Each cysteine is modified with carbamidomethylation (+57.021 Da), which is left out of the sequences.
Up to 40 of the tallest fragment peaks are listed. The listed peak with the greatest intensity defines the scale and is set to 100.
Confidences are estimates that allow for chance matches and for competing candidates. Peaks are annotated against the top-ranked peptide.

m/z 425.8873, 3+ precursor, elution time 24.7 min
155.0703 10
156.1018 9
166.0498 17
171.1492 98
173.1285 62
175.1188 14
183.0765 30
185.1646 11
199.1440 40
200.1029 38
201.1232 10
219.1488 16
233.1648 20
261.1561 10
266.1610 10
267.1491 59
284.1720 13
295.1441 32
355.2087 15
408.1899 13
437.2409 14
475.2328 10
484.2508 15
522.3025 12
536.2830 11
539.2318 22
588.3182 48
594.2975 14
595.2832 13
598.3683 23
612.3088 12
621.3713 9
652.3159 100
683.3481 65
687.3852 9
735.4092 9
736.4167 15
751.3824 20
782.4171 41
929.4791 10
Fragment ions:
m/z 284.17: y2+ +HK
m/z 355.21: y3+ +A
m/z 484.25: y4+ +E
m/z 612.31: y5+ +Q
m/z 683.35: y6+ +A
m/z 782.42: y7+ +V
m/z 929.48: y8+ +F
m/z 200.10: b2+ +AQ
m/z 266.16: y2-H2O+
m/z 594.30: y5-H2O+
m/z 595.28: y5-NH3+
m/z 183.08: b2-NH3+
Peptide: AQFFVAQEAHK (prob. 99%)
PTMs: none | Formula: C59H86N16O16 | Calculated mass: 1274.6408 Da | Explained intensity: 28% | Backbone bonds with an ion: 8 of 10 | Observed mass: 1274.640 Da | Stretches of unproven order: A1-Q2, H10-K11

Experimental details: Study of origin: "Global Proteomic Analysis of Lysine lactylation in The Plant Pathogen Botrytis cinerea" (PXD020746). Proteome-wide survey of lysine lactylation in the necrotrophic plant pathogen Botrytis cinerea. Mycelial proteins from a pooled set of cultures were digested, lactylated peptides were enriched with a pan anti-lactyllysine antibody and identified by LC-MS/MS; there is no comparison between conditions. The sample: organism: Botrytis cinerea; strain: B05.10; material: mycelium; genotype: wild type; medium: YEPD; extract: anti-lactyllysine enriched tryptic peptides. Peptides were generated by digestion with trypsin. Note that the data were acquired on Q Exactive HF with HCD fragmentation.